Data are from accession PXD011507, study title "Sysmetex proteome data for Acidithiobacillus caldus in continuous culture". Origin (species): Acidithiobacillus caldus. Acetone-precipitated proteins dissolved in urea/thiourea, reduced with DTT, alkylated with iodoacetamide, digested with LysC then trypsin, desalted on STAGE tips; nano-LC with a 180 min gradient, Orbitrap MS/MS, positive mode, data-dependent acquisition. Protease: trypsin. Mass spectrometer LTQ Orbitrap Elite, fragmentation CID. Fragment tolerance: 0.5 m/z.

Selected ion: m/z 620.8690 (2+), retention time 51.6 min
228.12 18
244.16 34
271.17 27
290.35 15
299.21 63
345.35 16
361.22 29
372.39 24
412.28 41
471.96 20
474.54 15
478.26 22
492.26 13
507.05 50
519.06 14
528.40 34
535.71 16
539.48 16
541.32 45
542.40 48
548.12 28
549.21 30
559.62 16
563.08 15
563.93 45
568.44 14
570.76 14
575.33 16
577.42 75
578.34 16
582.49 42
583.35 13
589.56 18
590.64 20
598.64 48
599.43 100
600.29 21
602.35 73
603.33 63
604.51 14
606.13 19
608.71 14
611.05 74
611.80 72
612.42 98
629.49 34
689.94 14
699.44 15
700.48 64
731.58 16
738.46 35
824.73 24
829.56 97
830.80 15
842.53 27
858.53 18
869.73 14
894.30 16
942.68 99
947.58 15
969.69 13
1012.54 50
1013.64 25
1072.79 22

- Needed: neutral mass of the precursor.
  Mass (neutral) 1239.723 Da, computed as (m/z − 1.00728) × 2.

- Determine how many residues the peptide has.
  A total of 12 residues.

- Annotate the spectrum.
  {"y2": 244.16, "y3": 372.39, "y5": 542.40, "y6": 629.49, "y7": 700.48, "y8": 829.56, "y9": 942.68, "y9²⁺": 471.96, "y10²⁺": 528.40, "y11²⁺": 563.93, "b3": 299.21, "b4": 412.28, "b5": 541.32, "b7": 699.44, "b8-H2O": 738.46, "a3": 271.17}

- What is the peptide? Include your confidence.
  (+43.01)-AAILEASGLKPK 0.90